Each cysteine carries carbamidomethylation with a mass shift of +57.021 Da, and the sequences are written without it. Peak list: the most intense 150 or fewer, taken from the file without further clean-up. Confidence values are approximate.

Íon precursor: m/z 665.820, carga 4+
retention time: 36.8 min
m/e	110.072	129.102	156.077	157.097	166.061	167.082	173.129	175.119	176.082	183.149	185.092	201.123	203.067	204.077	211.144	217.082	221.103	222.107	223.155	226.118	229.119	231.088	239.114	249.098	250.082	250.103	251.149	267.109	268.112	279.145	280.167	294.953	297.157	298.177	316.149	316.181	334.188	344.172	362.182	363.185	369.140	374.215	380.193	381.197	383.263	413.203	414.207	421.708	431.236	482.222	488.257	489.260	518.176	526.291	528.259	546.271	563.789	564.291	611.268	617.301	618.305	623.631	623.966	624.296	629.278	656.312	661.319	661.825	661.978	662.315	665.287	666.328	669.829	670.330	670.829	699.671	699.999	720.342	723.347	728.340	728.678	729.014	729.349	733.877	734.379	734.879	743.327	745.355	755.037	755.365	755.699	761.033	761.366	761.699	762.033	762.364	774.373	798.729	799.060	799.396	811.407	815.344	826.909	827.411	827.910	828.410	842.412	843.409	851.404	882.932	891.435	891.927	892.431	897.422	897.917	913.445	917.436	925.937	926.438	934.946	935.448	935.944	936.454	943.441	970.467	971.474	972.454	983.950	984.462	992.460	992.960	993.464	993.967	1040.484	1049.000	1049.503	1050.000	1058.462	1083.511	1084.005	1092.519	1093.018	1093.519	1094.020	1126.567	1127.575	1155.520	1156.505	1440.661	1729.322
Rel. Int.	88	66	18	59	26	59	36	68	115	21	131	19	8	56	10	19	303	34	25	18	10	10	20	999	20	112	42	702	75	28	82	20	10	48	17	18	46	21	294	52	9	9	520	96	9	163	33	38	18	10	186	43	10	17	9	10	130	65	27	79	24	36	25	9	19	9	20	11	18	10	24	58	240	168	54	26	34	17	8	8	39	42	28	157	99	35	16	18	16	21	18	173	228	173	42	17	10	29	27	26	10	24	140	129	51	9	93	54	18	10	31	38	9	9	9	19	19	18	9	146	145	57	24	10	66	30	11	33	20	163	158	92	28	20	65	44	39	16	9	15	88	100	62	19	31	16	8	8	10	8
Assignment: EHLPSIDSEGEKPDRGAPQEGGAQR
Reliability: 0.99
Molecular formula: C109H174N36O42
Calculated mass: 2659.2586 Da
Intensity explained: 86%
Bond coverage: 20 of 24
Protein's organism: Homo sapiens
Order not shown by the fragments: E1-H2, G10-E11, P13-D14, A23-Q24
Fragment annotation: 249.098 is b2-H2O | 267.109 is b2 | 380.193 is b3 | 362.182 is b3-H2O | 669.829 is y13++ | 761.366 is y22+++ isotope | 488.257 is y5 | 761.033 is y22+++ | 761.699 is y22+++ 2nd isotope | 670.330 is y13++ isotope | 992.460 is y19++ | 413.203 is internal PSID | 992.960 is y19++ isotope | 733.877 is y14++ | 934.946 is y18++ | 935.448 is y18++ isotope | 826.909 is y16++ | 185.092 is internal PS | 563.789 is y11++ | 827.411 is y16++ isotope | 250.103 is b2-H2O isotope | 1093.018 is y21++ isotope | 734.379 is y14++ isotope | 381.197 is b3 isotope | 842.412 is y8 | 993.464 is y19++ 2nd isotope | 1092.519 is y21++ | 110.072 is imm H | 280.167 is internal LPS-H2O | 617.301 is y6 | 268.112 is b2 isotope | 175.119 is y1 | 970.467 is y10 | 1049.000 is y20++ | 564.291 is y11++ isotope | 1093.519 is y21++ 2nd isotope | 157.097 is internal PS-CO | 167.082 is internal PS-H2O | 935.944 is y18++ 2nd isotope | 670.829 is y13++ 2nd isotope | 843.409 is y8 isotope | 363.185 is b3-H2O isotope | 827.910 is y16++ 2nd isotope | 298.177 is internal LPS | 1049.503 is y20++ isotope | 489.260 is y5 isotope | 251.149 is internal HL | 762.033 is y22+++ 3rd isotope | 729.014 is y21+++ isotope | 728.678 is y21+++ | 1050.000 is y20++ 2nd isotope | 421.708 is y8++ | 173.129 is internal SI-CO | 623.631 is y18+++ | 734.879 is y14++ 2nd isotope | 699.999 is y20+++ isotope | 414.207 is internal PSID isotope | 983.950 is y19-NH3++ | 891.435 is y17++ | 1126.567 is y11 | 971.474 is y10 isotope | 798.729 is y23+++ | 993.967 is y19++ 3rd isotope | 729.349 is y21+++ 2nd isotope | 799.060 is y23+++ isotope | 699.671 is y20+++ | 799.396 is y23+++ 2nd isotope | 623.966 is y18+++ isotope | 223.155 is internal HL-CO | 618.305 is y6 isotope | 936.454 is y18++ 3rd isotope | 183.149 is internal LP-CO | 239.114 is a2 | 661.319 is p-H2O++++ | 1040.484 is y20-NH3++ | 201.123 is internal SI | 629.278 is internal PSIDSE | 1094.020 is y21++ 3rd isotope | 217.082 is internal SE | 913.445 is y9 | 226.118 is internal PQ | 925.937 is y18-H2O++ | 661.978 is y19+++ | 745.355 is y7 | 431.236 is y4 | 316.149 is internal SID | 1127.575 is y11 isotope | 1084.005 is y21-NH3++ | 662.315 is y19+++ isotope | 211.144 is internal LP | 229.119 is internal ID | 546.271 is b5-H2O | 774.373 is b7-H2O | 297.157 is internal APQ | 374.215 is y3 | 828.410 is y16++ 3rd isotope | 624.296 is y18+++ 2nd isotope | 926.438 is y18-H2O++ isotope | 1083.511 is y21-H2O++ | 203.067 is internal DS

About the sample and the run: The sample was sourced from Homo sapiens. Enzyme: trypsin. The experiment used HCD for fragmentation.